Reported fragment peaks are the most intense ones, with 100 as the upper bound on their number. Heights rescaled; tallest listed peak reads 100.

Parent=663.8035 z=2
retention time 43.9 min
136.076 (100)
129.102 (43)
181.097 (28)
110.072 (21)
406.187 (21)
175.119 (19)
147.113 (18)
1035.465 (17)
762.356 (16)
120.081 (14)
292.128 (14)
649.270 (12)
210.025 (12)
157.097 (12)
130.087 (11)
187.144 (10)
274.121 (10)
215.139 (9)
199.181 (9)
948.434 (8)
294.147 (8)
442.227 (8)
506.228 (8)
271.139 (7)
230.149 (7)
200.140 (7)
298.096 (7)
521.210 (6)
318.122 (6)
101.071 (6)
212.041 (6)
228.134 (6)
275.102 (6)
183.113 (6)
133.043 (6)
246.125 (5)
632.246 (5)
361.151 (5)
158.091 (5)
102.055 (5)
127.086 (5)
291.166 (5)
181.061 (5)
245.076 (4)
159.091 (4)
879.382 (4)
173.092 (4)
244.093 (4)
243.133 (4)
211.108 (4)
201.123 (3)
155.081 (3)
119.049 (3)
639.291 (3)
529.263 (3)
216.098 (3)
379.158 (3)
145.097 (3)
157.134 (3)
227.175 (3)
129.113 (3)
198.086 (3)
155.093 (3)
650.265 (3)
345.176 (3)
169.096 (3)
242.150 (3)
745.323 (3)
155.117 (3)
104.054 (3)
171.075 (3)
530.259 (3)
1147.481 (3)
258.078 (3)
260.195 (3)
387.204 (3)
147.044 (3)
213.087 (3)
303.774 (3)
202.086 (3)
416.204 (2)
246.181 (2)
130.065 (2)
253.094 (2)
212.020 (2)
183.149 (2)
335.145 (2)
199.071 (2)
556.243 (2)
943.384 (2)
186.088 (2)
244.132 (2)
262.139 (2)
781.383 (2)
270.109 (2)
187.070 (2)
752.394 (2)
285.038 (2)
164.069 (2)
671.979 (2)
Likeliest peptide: YQSWIQDAC(cam)R (0.90)
Mods: carbamidomethylation on C9 | Measured neutral mass: 1325.592 Da | Order not shown by the fragments: Y1-Q2
Explained peaks:
175.119	y1 +R
335.145	y2 +C(cam)
406.187	y3 +A
521.210	y4 +D
649.270	y5 +Q
762.356	y6 +I
948.434	y7 +W
1035.465	y8 +S
292.128	b2 +YQ
379.158	b3 +S
158.091	y1-NH3
318.122	y2-NH3
632.246	y5-NH3
745.323	y6-NH3
274.121	b2-H2O
275.102	b2-NH3
361.151	b3-H2O
387.204	SWI internal
101.071	Imm-Q
129.113	Imm-R
133.043	Imm-C(cam)
136.076	Imm-Y
159.091	Imm-W

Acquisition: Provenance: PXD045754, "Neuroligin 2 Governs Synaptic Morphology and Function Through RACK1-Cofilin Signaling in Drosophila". The sample originates from Drosophila melanogaster. The study asks how Drosophila Neuroligin 2 (DNlg2) controls F-actin assembly at the neuromuscular junction. Mass spectrometry was used to find DNlg2-interacting proteins. One experiment used GFP-Trap pull-down of EGFP-tagged DNlg2 against a GFP-only control. The other used GST pull-downs of the extracellular and intracellular DNlg2 fragments incubated with adult fly head lysate. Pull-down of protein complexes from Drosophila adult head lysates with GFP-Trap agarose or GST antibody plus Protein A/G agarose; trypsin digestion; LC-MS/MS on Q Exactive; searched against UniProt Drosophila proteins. The sample: extract: affinity pull-down. Protease for the digest: trypsin. Fragmentation: HCD; instrument: Q Exactive.